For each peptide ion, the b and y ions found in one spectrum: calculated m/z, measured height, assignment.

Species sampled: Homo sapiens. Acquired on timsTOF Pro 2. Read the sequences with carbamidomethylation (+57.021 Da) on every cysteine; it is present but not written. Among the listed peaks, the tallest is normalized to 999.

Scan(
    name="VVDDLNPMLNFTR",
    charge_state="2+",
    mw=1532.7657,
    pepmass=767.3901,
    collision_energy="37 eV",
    mz_values=[542.282,992.498,537.278,878.455,429.198,650.362,423.235,276.167,753.378,1258.614,314.171,1335.636,997.502,1434.705,781.403,1105.582,1220.609,656.325,884.418],
    intensity_values=[999,770,740,740,584,505,488,475,439,373,307,271,265,211,180,150,66,54,54],
    ion=["b5+","y8+","y4+","y7+","b4+","y5+","y3+","y2+","b7+","b11+","b3+","y11+","b9+","y12+","y6+","y9+","y10+","b6+","b8+"]
)

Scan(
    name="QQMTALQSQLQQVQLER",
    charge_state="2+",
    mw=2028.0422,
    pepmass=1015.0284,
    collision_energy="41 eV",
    mz_values=[772.431,388.165,644.373,545.304,417.246,1141.632,1641.892,560.250,673.334,1013.574,1356.723,1469.807,801.392,900.490,1228.664,1257.626],
    intensity_values=[999,928,785,690,678,678,666,571,559,535,321,321,262,226,107,107],
    ion=["y6+","b3+","y5+","y4+","y3+","y9+","y14+","b5+","b6+","y8+","y11+","y12+","b7+","y7+","y10+","b11+"]
)

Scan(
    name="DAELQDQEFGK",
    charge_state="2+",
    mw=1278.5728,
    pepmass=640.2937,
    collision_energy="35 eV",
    mz_values=[480.245,316.114,723.331,851.389,964.473,1093.516],
    intensity_values=[999,841,749,697,579,552],
    ion=["y4+","b3+","y6+","y7+","y8+","y9+"]
)

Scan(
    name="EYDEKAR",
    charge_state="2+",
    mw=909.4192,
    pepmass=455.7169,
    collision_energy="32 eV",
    mz_values=[503.294,374.251,618.321,781.384,246.156],
    intensity_values=[999,989,445,415,307],
    ion=["y4+","y3+","y5+","y6+","y2+"]
)

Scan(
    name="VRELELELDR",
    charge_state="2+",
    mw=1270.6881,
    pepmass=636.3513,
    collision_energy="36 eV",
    mz_values=[532.273,627.346,740.430,645.357,887.483,1097.584,869.473,1016.526],
    intensity_values=[999,777,765,432,308,259,136,111],
    ion=["y4+","b5+","b6+","y5+","y7+","b9+","b7+","y8+"]
)

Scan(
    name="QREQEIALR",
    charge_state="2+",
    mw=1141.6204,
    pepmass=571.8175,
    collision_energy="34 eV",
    mz_values=[359.240,671.311,855.432,784.395,858.468,968.516,414.210,601.367,472.324,542.268,729.425],
    intensity_values=[999,964,873,838,746,735,700,574,528,482,103],
    ion=["y3+","b5+","b7+","b6+","y7+","b8+","b3+","y5+","y4+","b4+","y6+"]
)

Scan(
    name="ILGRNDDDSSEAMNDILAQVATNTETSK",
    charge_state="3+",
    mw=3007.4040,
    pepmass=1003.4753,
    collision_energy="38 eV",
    mz_values=[851.411,1165.550,601.768,817.342,1079.508,335.188,930.426,1078.537,1115.026,780.373,440.298,1029.974,1202.528,1431.656,950.479,873.884,679.326,637.286,688.375,759.828,335.193,1518.649,1388.141,539.772,565.283,1222.572,1273.566,464.235,631.833,1149.575,1262.659,1073.486,1404.606,1490.770,965.944,802.910,899.422,1604.813,575.291],
    intensity_values=[999,990,923,820,801,792,792,782,782,773,726,698,688,679,659,650,641,631,631,631,613,613,584,575,575,575,575,519,519,509,509,471,471,471,424,405,311,198,94],
    ion=["y8+","b22++","b11++","b15++","b20++","b6++","b17++","y10+","b21++","y7+","b4+","b19++","b11+","b27++","y9+","b16++","y6+","b12++","y13++","b14++","y3+","b14+","b26++","y10++","y5+","b23++","b12+","y4+","y12++","y11+","y12+","b10+","b13+","y14+","b18++","y15++","b8+","y15+","y11++"]
)

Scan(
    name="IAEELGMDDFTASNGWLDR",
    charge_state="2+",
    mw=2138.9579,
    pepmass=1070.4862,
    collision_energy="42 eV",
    mz_values=[1166.559,744.360,556.298,918.443,1293.567,290.146,974.414,760.374,847.406,859.387],
    intensity_values=[999,905,812,749,734,718,624,515,437,328],
    ion=["y10+","b7+","b5+","y8+","b12+","y2+","b9+","y6+","y7+","b8+"]
)

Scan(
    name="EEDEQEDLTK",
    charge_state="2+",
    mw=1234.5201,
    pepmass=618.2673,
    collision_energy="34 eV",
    mz_values=[605.314,977.442,733.373,760.263,361.245,374.119,259.092,248.160,476.271,503.162,862.415,1106.485,875.290,988.374],
    intensity_values=[999,686,641,611,574,552,544,470,470,462,432,313,246,157],
    ion=["y5+","y8+","y6+","b6+","y3+","b3+","b2+","y2+","y4+","b4+","y7+","y9+","b7+","b8+"]
)